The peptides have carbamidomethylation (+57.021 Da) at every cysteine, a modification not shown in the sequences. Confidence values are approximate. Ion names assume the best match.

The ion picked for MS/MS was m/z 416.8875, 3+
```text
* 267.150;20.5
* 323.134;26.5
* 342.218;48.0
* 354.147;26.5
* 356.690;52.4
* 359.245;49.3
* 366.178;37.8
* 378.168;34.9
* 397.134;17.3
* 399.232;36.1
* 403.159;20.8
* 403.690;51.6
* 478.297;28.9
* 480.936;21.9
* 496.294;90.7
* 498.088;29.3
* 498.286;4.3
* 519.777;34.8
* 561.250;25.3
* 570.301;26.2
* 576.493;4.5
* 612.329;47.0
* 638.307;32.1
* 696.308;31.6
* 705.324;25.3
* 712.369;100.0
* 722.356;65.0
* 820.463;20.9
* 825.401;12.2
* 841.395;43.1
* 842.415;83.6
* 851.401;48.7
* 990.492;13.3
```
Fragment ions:
- y3+ +LAR, 359.245
- y4+ +H, 496.294
- y6+ +TD, 712.369
- y6++, 356.690
- y7+ +E, 841.395
- b5+, 638.307
- y3-NH3+, 342.218
Ranked matches:
- IFFETDHLAR, 0.90
Calculated monoisotopic mass: 1247.6299 Da | Error: +8.6 ppm | Intensity explained: 34% | Backbone bonds with an ion: 5 of 9 | Protein match: TIGR02757 family protein (SAMN05444388_105197, A0A1M5P127) | Order taken from the database: I1-F3, L8-R10

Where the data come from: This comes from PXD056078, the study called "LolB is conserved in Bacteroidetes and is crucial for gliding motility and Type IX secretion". Species sampled: Flavobacterium johnsoniae. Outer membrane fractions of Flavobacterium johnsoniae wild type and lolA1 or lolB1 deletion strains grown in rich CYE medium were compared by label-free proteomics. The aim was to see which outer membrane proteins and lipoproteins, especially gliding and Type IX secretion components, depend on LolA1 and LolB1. The digest was prepared with trypsin. Spectra from timsTOF Pro.